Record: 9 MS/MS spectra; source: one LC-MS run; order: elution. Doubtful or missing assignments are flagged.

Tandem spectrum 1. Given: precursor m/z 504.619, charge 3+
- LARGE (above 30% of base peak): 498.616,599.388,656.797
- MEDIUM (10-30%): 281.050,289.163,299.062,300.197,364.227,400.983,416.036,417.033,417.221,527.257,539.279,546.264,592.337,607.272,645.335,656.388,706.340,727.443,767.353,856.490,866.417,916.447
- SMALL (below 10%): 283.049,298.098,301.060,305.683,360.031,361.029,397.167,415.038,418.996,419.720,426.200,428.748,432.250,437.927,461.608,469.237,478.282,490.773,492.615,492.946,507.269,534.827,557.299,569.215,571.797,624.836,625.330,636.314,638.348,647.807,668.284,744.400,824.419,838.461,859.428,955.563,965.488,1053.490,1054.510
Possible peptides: {"EAKDLVEGAPK(+14.02)NVK": "75%", "EAKDLVEGAPKNVK(+14.02)": "5%"}
Localization is not certain.
Source protein: Large ribosomal subunit protein bL12 (rplL, Q1D7U4)
Identified fragments for the leading candidate: 498.616 = prec-H2O^3+; 599.388 = y5; 300.197 = y5^2+; 592.337 = y11^2+; 727.443 = y7; 539.279 = b5-H2O; 656.388 = y12^2+; 364.227 = y7^2+; 856.490 = y8; 638.348 = b6-H2O; 461.608 = y13^3+; 426.200 = b4-H2O; 437.927 = y12^3+; 534.827 = y10^2+; 478.282 = y9^2+; 428.748 = y8^2+; 624.836 = b12-H2O^2+; 557.299 = b5; 824.419 = b8-H2O; 625.330 = b12-NH3^2+; 955.563 = y9

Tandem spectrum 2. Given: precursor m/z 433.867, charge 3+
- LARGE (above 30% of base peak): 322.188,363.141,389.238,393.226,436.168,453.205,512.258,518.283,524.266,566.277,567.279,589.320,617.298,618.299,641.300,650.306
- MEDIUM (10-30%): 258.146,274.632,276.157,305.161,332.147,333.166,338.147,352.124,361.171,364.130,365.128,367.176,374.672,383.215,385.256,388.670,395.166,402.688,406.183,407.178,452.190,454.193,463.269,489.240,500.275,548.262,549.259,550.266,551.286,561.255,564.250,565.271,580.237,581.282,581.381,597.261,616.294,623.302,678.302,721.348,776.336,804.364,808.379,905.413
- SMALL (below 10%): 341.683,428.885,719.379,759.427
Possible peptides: {"AEHGPSAS(-18.01)GMAFR": "90%"}
Source protein: 4-hydroxyphenylpyruvate dioxygenase (hppD, Q1D8M0)
Identified fragments: 393.226 = y3; 524.266 = y4; 322.188 = y2; 650.306 = y6; 454.193 = b10^2+; 776.336 = b9; 550.266 = y11^2+; 808.379 = y8; 367.176 = a4; 721.348 = y7; 395.166 = b4; 581.282 = y5; 305.161 = y2-NH3; 388.670 = b9^2+; 564.250 = y5-NH3; 338.147 = b3; 407.178 = GMAF internal; 361.171 = y7^2+

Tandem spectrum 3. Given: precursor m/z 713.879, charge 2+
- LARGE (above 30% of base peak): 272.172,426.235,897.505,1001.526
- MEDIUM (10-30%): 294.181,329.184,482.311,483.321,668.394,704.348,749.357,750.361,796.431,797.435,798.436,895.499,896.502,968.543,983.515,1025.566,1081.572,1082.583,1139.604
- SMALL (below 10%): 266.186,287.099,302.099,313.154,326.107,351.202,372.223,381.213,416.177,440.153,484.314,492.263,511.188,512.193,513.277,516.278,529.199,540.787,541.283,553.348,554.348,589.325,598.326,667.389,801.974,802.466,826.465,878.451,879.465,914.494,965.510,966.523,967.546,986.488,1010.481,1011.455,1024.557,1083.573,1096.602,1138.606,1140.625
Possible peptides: {"ASTAGKPSLTSPPVGG": "90%"}
Source protein: Uncharacterized protein (MXAN_7390, Q1CVS6)
Identified fragments: 426.235 = y5; 1001.526 = b11; 983.515 = b11-H2O; 329.184 = y4; 294.181 = PPV internal; 914.494 = b10; 598.326 = b13^2+; 516.278 = b6; 1096.602 = y12; 540.787 = b12-H2O^2+; 541.283 = b12-NH3^2+; 313.154 = b4-H2O; 492.263 = b11-H2O^2+; 351.202 = PPVG internal; 381.213 = SPPV internal

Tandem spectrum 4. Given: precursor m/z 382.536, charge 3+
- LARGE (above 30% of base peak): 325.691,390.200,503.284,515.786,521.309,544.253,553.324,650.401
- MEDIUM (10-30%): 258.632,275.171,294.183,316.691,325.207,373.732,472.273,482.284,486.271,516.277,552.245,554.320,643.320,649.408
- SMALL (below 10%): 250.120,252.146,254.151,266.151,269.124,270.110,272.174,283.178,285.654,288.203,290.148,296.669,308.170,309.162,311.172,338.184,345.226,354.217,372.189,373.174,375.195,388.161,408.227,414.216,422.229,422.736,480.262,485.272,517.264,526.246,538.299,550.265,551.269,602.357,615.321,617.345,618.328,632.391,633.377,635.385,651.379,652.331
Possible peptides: {"KGDGWVLN(+0.98)GAK": "70%"}
Identified fragments: 503.284 = y5; 390.200 = y4; 544.253 = b5; 275.171 = y3; 643.320 = b6; 602.357 = y6; 373.174 = y4-NH3; 372.189 = y4-H2O; 526.246 = b5-H2O; 252.146 = y5^2+

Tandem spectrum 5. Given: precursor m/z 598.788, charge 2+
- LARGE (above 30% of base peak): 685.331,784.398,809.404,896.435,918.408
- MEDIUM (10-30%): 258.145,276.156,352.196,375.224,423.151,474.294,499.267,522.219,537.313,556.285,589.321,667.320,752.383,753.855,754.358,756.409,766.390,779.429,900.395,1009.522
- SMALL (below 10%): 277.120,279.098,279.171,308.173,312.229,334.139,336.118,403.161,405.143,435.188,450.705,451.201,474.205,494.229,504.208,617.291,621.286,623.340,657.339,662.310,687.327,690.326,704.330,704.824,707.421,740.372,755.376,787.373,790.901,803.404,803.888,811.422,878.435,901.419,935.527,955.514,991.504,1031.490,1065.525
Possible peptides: {"MPDKVDMTIF": "50%"}
Identified fragments: 918.408 = b8; 900.395 = b8-H2O; 450.705 = b8-H2O^2+; 1031.490 = b9; 279.171 = y2; 1065.525 = y9; 451.201 = b8-NH3^2+

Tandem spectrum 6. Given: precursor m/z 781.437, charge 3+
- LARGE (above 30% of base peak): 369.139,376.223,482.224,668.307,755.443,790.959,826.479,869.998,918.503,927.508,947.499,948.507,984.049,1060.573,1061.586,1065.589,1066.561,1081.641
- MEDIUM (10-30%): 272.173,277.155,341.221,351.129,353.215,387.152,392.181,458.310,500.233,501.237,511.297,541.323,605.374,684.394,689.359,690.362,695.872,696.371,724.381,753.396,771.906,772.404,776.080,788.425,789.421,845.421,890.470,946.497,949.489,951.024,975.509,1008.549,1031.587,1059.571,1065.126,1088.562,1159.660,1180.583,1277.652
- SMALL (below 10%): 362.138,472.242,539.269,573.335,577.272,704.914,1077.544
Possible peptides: {"LVYLDSAATAQKPQAVIDALVR": "99%"}
Source protein: Cysteine desulfurase (sufS, Q1DD57)
Identified fragments: 927.508 = y18^2+; 1065.589 = y20^2+; 1081.641 = y10; 790.959 = y15^2+; 984.049 = y19^2+; 869.998 = y17^2+; 918.503 = y18-H2O^2+; 755.443 = y14^2+; 376.223 = b3; 826.479 = y16^2+; 605.374 = y11^2+; 458.310 = y4; 392.181 = YLD internal; 277.155 = YL internal; 541.323 = y10^2+; 573.335 = y5; 704.914 = y13^2+

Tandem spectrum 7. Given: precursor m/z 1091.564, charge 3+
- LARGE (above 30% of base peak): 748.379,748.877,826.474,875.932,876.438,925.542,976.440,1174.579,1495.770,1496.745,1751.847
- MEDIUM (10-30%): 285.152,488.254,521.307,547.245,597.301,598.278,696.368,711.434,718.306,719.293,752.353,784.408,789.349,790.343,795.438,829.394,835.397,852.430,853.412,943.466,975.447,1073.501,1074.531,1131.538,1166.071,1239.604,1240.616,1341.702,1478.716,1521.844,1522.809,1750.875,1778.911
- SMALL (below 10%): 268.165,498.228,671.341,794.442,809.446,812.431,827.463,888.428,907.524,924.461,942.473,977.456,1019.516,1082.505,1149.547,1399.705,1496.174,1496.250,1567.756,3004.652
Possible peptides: {"VNALSLLDVPGASN(+0.98)GLPSAPGPLGVSVAGNGEDAR": "90%"}
Source protein: Lipoprotein (MXAN_3102, Q1D7R8)
Identified fragments: 748.877 = y16^2+ isotope; 748.379 = y16^2+; 1174.579 = y26^2+; 876.438 = y19^2+ isotope; 1495.770 = y16; 826.474 = b8; 875.932 = y19^2+; 925.542 = b9; 975.447 = y10; 789.349 = y8; 1131.538 = y12; 718.306 = y7; 1750.875 = y19; 1522.809 = b16; 1074.531 = y11; 547.245 = y5; 521.307 = PGPLGV internal; 1166.071 = y26-NH3^2+; 1341.702 = y14; 711.434 = b7; 285.152 = b3; 1478.716 = y16-NH3; 268.165 = GLP internal; 809.446 = b8-NH3; 888.428 = y9; 907.524 = b9-H2O; 671.341 = y14^2+

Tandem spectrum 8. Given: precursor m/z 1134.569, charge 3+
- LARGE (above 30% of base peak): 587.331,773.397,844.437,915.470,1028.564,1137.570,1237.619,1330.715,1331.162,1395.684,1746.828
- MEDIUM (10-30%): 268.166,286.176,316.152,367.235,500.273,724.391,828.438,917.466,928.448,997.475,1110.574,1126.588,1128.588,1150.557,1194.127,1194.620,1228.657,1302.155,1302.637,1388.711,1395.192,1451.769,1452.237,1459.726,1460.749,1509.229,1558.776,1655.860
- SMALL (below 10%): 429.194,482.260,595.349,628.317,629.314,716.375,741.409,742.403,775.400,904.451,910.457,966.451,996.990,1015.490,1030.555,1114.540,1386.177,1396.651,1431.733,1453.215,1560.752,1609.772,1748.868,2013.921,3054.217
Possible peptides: {"AITVDLEGESLPAIEGEPVAC(+57.02)SLIAAGEPMLAR and a sodium ion in place of a proton (+21.982 Da), position not fixed by the fragments": "90%"}
Source protein: Pyridine nucleotide-disulphide oxidoreductase (MXAN_3962, Q1D5D1)
Identified fragments: 1137.570 = y22^2+; 915.470 = y9; 773.397 = y7; 844.437 = y8; 1395.684 = y27^2+ isotope; 587.331 = y5; 1237.619 = y24^2+; 1028.564 = y10; 1746.828 = b17; 997.475 = b10-H2O; 1655.860 = y16; 1395.192 = y27^2+; 1302.155 = y25^2+; 1509.229 = y29^2+; 1228.657 = y12; 268.166 = b3-H2O; 1194.620 = y23^2+ isotope; 828.438 = y16^2+; 1110.574 = b11-H2O; 286.176 = b3; 1388.711 = y13; 500.273 = b5; 367.235 = b4-H2O; 1459.726 = y14; 316.152 = TVD internal; 1558.776 = y30^2+; 928.448 = b9; 1194.127 = y23^2+; 1128.588 = b11; 724.391 = b7-H2O; 1560.752 = b15; 595.349 = b6-H2O; 716.375 = y6; 1015.490 = b10; 910.457 = b9-H2O; 996.990 = y19^2+; 742.403 = b7; 482.260 = b5-H2O; 1386.177 = y27-H2O^2+

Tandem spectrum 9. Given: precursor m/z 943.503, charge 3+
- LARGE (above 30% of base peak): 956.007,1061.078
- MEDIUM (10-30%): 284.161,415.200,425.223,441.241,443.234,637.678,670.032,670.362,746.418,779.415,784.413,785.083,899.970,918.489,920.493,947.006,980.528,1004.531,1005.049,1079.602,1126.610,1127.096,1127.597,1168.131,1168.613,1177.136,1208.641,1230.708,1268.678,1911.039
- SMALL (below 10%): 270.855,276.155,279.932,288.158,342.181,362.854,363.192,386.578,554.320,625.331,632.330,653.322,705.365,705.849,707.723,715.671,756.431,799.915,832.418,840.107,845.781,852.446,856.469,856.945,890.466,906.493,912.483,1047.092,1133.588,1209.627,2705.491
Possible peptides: {"LPTEIETPVVEKFDIGAAPIMTLSLSG": "99%"}
Source protein: RND transporter, hydrophobe/amphiphile efflux-1 (HAE1) family (MXAN_2967, Q1D847)
Identified fragments: 956.007 = b18^2+; 1061.078 = b20^2+; 784.413 = b7; 1168.613 = b22-NH3^2+; 920.493 = b17^2+; 1208.641 = b11; 980.528 = b9; 1126.610 = b21^2+; 1168.131 = b22-H2O^2+; 1911.039 = b18; 1268.678 = b24-NH3^2+; 1004.531 = b19^2+; 918.489 = y9; 947.006 = b18-H2O^2+; 443.234 = PIMT internal; 441.241 = b4; 1177.136 = b22^2+; 1079.602 = b10; 799.915 = b14^2+; 554.320 = b5; 288.158 = SLS internal; 856.469 = b15^2+; 276.155 = y3; 363.192 = y4

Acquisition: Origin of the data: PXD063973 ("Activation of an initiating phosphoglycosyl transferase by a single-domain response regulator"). Sample organism: Myxococcus xanthus DK 1622. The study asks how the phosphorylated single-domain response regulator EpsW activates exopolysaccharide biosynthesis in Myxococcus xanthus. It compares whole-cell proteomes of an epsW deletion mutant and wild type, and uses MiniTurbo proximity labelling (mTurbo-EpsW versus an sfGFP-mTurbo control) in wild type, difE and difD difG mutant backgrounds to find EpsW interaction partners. Conditions of this sample: strain: DK1622 background; material: cells. Proteins were proteolysed with trypsin. MS2 spectra: HCD, acquired on Orbitrap Exploris 480.